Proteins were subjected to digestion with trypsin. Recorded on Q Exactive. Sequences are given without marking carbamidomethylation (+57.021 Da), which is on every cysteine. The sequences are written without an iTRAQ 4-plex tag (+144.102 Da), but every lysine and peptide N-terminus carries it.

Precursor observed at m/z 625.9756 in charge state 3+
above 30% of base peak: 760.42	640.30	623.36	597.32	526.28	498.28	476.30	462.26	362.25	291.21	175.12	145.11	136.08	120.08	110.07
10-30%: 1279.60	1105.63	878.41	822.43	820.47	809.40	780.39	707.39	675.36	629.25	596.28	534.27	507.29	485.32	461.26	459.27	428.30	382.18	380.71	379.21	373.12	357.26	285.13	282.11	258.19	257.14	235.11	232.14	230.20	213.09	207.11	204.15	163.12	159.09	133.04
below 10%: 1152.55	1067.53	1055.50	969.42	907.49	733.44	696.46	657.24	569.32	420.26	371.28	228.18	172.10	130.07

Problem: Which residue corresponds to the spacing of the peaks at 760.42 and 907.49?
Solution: The spacing of 147.07 matches phenylalanine (F), whose residue mass is 147.07.

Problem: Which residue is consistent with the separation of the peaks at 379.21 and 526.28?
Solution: The gap amounts to 147.07; the matching residue is phenylalanine (F) at residue mass 147.07.

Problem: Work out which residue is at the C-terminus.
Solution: Lysine (K).

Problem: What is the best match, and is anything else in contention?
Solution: SFFAPDCFHFNAK (firm, 99%)

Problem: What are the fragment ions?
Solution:
291.21	y(1)
362.25	y(2)
476.30	y(3)
623.36	y(4)
760.42	y(5)
380.71	y(5) 2+
907.49	y(6)
1067.53	y(7)
534.27	y(7) 2+
1279.60	y(9)
640.30	y(9) 2+
232.14	b(1)
379.21	b(2)
526.28	b(3)
597.32	b(4)
809.40	b(6)
969.42	b(7)
459.27	y(3)-NH3
204.15	a(1)
498.28	a(3)
569.32	a(4)
213.09	int(PD)
257.14	int(FH-CO)
285.13	int(FH)
373.12	int(PDC)
657.24	int(PDCFH)
110.07	Imm-H
120.08	Imm-F
133.04	Imm-C(cam)
145.11	intact tag